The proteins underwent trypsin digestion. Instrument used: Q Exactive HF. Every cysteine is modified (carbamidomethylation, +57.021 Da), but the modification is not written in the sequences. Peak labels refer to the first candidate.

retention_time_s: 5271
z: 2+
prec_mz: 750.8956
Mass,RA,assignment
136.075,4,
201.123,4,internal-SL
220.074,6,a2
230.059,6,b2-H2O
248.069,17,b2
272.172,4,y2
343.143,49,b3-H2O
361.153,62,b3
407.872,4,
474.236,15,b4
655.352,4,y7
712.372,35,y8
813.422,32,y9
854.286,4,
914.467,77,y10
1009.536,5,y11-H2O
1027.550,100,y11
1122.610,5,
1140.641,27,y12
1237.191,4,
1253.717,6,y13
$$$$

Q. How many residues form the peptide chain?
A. 15 residues long.

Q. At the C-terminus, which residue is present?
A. It is arginine (R).

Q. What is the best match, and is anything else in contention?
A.
- CSLILTTGGTGPAPR 0.99

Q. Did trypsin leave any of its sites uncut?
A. Zero.

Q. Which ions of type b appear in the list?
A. b2, b3 and b4.